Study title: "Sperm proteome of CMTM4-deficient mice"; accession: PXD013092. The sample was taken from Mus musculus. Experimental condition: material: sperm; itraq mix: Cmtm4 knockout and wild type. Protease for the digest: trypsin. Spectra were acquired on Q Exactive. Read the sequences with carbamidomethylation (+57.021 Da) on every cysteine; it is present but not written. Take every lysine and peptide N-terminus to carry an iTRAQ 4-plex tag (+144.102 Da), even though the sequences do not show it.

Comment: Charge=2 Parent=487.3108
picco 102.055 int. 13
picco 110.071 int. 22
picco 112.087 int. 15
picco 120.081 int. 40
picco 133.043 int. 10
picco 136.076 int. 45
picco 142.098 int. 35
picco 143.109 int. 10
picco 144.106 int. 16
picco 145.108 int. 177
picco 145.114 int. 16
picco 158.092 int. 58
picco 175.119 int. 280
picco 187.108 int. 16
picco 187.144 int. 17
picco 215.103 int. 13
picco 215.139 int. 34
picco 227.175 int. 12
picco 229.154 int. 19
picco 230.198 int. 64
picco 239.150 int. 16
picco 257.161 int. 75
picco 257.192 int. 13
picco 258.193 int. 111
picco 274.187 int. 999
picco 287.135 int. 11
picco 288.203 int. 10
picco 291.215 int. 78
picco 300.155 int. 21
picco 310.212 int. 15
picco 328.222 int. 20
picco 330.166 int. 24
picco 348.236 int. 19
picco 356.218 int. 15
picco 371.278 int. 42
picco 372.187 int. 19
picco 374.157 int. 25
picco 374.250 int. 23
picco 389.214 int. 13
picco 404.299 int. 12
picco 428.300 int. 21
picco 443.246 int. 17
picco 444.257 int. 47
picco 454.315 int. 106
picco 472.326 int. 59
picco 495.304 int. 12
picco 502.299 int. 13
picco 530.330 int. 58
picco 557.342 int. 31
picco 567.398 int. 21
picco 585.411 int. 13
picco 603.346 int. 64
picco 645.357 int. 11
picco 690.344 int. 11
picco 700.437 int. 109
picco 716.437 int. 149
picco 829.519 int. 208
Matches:
1. ILTIDVR 0.99
Calculated mass: 972.6090 Da
Explained intensity: 74%
Bonds covered: 6 of 6
Protein: DnaJ homolog subfamily B member 13 (Dnajb13, Q80Y75)
Order taken from the database: none
Fragment annotation: [(112.087, "imm R-NH3"), (145.108, "whole tag"), (158.092, "y1-NH3+"), (175.119, "y1+"), (187.108, "internal DV-CO"), (187.144, "internal LT-CO"), (215.103, "internal DV"), (215.139, "internal LT"), (230.198, "a1+"), (257.161, "y2-NH3+"), (258.193, "b1+"), (274.187, "y2+"), (310.212, "internal LTI-H2O"), (328.222, "internal LTI"), (330.166, "internal TID"), (371.278, "b2+"), (372.187, "y3-NH3+"), (389.214, "y3+"), (454.315, "b3-H2O+"), (472.326, "b3+"), (502.299, "y4+"), (567.398, "b4-H2O+"), (585.411, "b4+"), (603.346, "y5+"), (700.437, "b5+"), (716.437, "y6+")]